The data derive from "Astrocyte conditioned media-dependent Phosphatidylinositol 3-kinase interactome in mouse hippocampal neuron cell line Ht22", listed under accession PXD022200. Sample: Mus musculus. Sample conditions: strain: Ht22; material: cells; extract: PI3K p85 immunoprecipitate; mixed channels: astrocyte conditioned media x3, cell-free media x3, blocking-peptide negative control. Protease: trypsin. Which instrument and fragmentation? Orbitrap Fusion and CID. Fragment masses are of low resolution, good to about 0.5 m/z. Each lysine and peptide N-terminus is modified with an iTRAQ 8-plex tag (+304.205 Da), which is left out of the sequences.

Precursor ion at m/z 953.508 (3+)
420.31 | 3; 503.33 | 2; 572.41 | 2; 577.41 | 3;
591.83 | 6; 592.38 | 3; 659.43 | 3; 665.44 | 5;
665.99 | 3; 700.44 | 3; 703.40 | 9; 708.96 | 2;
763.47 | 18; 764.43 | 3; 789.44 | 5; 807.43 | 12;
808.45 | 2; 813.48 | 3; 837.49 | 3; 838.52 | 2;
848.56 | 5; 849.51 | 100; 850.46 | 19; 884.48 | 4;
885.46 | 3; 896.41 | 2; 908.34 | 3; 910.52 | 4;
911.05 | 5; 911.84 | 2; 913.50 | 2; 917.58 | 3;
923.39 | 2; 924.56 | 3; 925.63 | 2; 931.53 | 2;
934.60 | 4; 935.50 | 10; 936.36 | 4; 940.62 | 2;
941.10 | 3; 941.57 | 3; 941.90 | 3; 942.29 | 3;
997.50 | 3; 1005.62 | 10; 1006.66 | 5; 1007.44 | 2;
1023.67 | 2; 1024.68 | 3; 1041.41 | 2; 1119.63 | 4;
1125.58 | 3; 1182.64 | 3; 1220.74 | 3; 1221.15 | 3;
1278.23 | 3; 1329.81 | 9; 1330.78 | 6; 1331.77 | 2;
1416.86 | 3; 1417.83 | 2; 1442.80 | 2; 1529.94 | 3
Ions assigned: y5 572.41; y6 +Q 700.44; y7 +H 837.49; y9 +PA 1005.62; y9^2 503.33; y10 +N 1119.63; y12 +PL 1329.81; y13 +S 1416.86; y13^2 708.96; y17^2 931.53; y19^2 +AL 1023.67; b1 +D 420.31; b4 +FMD 813.48; b5 +A 884.48; b6 +L 997.50; b7 +Q 1125.58; b8 +G 1182.64; b10 +FL 1442.80; y9 13C 1006.66; y12 13C 1330.78; y13 13C 1417.83
Likeliest peptide: DFMDALQGFLSPLNPAHQLGNLR [very strong]
Calculated mass: 2857.4852 Da; Explained intensity: 22%; Backbone bonds with an ion: 13 of 22; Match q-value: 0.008; From protein: Phosphatidylinositol 4,5-bisphosphate 3-kinase catalytic subunit alpha isoform (Pik3ca, P42337); Residues whose order the peaks leave open: F2-D4, F9-L10, P12-L13, P15-A16, L19-R23